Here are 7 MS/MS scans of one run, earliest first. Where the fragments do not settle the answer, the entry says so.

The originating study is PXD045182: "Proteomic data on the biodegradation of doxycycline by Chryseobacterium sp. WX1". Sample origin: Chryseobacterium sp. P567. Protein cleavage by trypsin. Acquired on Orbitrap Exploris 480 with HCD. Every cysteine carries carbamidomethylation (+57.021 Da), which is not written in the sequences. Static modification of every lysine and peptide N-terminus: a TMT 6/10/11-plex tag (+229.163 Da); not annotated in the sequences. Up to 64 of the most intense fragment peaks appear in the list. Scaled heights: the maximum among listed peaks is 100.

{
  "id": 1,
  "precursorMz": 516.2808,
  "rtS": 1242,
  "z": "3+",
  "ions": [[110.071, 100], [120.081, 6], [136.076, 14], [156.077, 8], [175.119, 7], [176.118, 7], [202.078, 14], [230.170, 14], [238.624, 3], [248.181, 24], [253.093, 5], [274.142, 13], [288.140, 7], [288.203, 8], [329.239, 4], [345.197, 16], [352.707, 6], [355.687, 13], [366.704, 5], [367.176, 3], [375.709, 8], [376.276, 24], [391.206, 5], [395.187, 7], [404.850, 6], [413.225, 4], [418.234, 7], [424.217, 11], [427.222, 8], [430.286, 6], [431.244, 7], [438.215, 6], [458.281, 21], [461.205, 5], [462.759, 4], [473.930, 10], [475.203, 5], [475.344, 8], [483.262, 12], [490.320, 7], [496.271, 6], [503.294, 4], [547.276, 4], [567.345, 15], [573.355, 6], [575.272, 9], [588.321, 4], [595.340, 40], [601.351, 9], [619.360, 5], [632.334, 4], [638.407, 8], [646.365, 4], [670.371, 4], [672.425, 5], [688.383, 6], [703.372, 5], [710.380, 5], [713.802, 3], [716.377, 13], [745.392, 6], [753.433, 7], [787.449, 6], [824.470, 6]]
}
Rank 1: EHVDAFENK
Assignment confidence: 0.90
PTMs: only the fixed ones
Precursor mass error: +0.8 ppm
Labelled peaks: 110.071: imm H, 595.340: b3, 376.276: y1, 567.345: a3, 230.170: intact tag, 355.687: b4 2+, 601.351: y3-H2O, 490.320: y2, 120.081: imm F, 496.271: b2, 391.206: b5 2+, 619.360: y3

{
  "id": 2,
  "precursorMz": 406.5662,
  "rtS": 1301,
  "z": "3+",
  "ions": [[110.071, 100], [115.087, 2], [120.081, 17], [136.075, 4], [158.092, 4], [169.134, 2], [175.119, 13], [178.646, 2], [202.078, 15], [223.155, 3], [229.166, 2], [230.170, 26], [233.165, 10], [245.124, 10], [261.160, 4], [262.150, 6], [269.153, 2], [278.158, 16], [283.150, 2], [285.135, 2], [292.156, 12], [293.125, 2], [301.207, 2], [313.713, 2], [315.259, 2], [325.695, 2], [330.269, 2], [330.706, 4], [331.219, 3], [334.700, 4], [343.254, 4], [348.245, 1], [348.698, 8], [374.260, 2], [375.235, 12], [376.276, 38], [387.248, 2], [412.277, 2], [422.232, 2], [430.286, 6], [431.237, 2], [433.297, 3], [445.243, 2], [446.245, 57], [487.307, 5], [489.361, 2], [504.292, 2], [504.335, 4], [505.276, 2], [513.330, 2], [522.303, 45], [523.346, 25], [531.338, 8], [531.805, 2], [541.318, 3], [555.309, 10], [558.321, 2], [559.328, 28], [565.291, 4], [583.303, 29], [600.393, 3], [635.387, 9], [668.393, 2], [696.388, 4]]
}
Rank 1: TDHIFISR
Assignment confidence: 0.98
PTMs: only the fixed ones
Precursor mass error: +0.0 ppm
Labelled peaks: 110.071: imm H, 446.245: b2, 522.303: y4, 583.303: b3, 230.170: intact tag, 120.081: imm F, 175.119: y1, 375.235: y3, 292.156: b3 2+, 555.309: a3, 245.124: y2-NH3, 233.165: int(IF-CO), 635.387: y5, 348.698: b4 2+, 262.150: y2, 261.160: int(IF), 565.291: b3-H2O, 696.388: b4, 158.092: y1-NH3, 331.219: b1, 505.276: y4-NH3, 668.393: a4, 504.292: y4-H2O, 283.150: b3-H2O 2+, 422.232: b5 2+

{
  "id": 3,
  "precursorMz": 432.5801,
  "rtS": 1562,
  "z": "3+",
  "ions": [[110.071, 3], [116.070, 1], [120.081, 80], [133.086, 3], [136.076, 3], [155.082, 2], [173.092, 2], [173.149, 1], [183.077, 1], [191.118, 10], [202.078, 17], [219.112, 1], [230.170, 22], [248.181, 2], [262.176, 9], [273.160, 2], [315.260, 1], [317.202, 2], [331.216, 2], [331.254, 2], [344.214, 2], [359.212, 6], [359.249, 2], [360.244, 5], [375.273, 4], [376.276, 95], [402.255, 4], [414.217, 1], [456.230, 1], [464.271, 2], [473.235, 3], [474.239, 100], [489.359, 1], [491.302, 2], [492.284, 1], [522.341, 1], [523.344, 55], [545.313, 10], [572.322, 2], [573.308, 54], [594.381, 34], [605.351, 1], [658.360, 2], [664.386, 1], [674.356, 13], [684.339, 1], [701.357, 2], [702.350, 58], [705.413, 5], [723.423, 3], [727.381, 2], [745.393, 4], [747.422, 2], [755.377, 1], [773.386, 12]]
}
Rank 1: EDVEAFK
Assignment confidence: 0.90
PTMs: only the fixed ones
Precursor mass error: +0.8 ppm
Labelled peaks: 474.239: b2, 376.276: y1, 120.081: imm F, 702.350: b4, 523.344: y2, 573.308: b3, 594.381: y3, 230.170: intact tag, 674.356: a4, 773.386: b5, 191.118: int(AF-CO), 545.313: a3, 262.176: y2 2+, 359.212: b1, 705.413: y4-H2O, 745.393: a5, 723.423: y4, 331.216: a1, 359.249: y1-NH3, 755.377: b5-H2O, 684.339: b4-H2O, 219.112: int(AF), 456.230: b2-H2O

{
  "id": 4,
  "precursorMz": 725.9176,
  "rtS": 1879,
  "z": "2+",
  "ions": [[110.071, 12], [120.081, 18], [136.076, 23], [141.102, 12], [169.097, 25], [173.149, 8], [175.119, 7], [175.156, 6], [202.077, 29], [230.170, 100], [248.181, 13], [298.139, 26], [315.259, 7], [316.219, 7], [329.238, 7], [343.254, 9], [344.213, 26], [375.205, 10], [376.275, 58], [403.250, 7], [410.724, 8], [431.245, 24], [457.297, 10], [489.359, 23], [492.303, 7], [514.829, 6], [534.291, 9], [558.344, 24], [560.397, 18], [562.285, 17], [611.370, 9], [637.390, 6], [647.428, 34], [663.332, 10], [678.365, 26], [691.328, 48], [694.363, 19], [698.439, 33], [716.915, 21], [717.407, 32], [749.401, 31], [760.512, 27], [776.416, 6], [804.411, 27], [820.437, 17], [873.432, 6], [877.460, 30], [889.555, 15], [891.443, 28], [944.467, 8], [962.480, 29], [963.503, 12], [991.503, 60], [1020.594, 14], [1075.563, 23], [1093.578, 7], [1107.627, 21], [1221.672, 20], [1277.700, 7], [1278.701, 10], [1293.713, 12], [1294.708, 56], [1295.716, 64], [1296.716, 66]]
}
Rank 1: NSMELSALK
Assignment confidence: 0.99
PTMs: only the fixed ones
Precursor mass error: -4.2 ppm
Labelled peaks: 230.170: intact tag, 376.275: y1, 691.328: b4, 647.428: y4, 717.407: parent-NH3 2+, 962.480: b7, 891.443: b6, 760.512: y5, 804.411: b5, 344.213: b1, 431.245: b2, 1075.563: b8, 489.359: y2, 1107.627: y8, 716.915: parent-H2O 2+, 560.397: y3, 562.285: b3, 889.555: y6, 1020.594: y7, 663.332: a4, 534.291: a3, 944.467: b7-H2O, 316.219: a1, 403.250: a2, 873.432: b6-H2O, 776.416: a5

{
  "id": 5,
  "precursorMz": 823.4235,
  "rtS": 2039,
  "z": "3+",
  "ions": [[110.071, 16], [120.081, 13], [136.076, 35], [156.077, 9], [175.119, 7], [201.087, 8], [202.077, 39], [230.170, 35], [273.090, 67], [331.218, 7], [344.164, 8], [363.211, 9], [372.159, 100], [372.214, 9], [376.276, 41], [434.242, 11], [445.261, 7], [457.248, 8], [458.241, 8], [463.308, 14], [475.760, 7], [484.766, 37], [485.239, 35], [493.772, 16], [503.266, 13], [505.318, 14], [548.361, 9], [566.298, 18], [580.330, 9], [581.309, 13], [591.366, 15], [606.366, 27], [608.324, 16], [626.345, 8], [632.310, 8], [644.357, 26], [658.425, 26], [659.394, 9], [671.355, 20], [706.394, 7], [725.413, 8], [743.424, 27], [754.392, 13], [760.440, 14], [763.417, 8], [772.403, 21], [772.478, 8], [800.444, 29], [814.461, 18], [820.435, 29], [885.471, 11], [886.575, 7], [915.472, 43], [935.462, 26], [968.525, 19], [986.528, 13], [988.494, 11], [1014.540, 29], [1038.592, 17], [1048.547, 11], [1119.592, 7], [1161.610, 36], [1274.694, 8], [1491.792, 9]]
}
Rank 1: SDAPATLTYAEALDGGDQSK
Assignment confidence: 0.99
PTMs: only the fixed ones
Precursor mass error: +0.1 ppm
Labelled peaks: 376.276: y1, 136.076: imm Y, 230.170: intact tag, 820.435: y6, 935.462: y7, 772.403: b6, 671.355: b5, 968.525: b8-H2O, 591.366: y3, 463.308: y2, 503.266: b3, 754.392: b6-H2O, 986.528: b8, 1048.547: y8, 763.417: y5, 706.394: y4, 1119.592: y9

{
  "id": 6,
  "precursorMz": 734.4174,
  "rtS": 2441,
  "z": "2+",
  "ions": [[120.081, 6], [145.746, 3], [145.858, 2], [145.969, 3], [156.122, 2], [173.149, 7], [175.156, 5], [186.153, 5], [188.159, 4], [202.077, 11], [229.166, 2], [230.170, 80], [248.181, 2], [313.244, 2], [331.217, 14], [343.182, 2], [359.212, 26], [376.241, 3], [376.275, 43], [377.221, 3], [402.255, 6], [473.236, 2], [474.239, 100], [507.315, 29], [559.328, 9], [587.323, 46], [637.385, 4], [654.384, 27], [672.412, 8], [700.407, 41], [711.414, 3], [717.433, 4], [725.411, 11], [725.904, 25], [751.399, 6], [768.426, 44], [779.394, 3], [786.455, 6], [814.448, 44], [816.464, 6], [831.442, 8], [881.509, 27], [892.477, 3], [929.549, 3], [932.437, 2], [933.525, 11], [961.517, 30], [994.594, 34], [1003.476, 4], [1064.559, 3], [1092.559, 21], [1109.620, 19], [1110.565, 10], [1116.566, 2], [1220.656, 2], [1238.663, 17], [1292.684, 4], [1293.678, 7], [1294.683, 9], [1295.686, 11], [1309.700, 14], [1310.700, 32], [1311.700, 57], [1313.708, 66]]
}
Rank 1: EDLLNFMK
Assignment confidence: 0.98
PTMs: only the fixed ones
Precursor mass error: -0.4 ppm
Labelled peaks: 474.239: b2, 230.170: intact tag, 587.323: b3, 814.448: b5, 768.426: y4, 376.275: y1, 700.407: b4, 994.594: y6, 961.517: b6, 507.315: y2, 654.384: y3, 881.509: y5, 359.212: b1, 725.904: parent-NH3 2+, 1092.559: b7, 1109.620: y7, 331.217: a1, 933.525: a6, 725.411: parent-H2O 2+, 559.328: a3, 672.412: a4, 786.455: a5, 751.399: y4-NH3, 120.081: imm F, 1064.559: a7

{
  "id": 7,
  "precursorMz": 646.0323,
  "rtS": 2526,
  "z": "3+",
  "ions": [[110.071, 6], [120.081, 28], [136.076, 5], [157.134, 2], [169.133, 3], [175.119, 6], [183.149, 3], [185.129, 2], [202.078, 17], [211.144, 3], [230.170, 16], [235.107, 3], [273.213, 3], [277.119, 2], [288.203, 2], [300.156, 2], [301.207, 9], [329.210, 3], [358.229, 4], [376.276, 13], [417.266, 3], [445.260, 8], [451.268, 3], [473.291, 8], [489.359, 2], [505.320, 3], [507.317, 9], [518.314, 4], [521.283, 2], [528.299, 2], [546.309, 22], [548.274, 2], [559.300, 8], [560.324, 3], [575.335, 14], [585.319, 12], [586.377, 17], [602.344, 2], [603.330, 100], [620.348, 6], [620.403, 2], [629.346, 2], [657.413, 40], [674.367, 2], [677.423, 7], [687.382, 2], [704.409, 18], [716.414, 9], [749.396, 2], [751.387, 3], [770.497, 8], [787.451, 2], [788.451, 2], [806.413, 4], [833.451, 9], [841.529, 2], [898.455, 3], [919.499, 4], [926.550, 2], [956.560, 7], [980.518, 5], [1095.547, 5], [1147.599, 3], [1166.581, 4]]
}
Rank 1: AATIAIADFEGPVYLR
Assignment confidence: 0.50
Not ruled out: AATLAIADFEGPVYLR [0.50]
Labelled peaks, taking the likeliest candidate: 657.413: b5, 120.081: imm F, 704.409: y6, 586.377: b4, 230.170: intact tag, 301.207: b1, 833.451: y7, 473.291: b3, 770.497: b6, 956.560: b8, 175.119: y1, 1095.547: y9, 980.518: y8, 136.076: imm Y, 1166.581: y10, 451.268: y3, 273.213: a1, 300.156: int(IAD), 288.203: y2, 548.274: y9 2+, 687.382: y6-NH3, 841.529: b7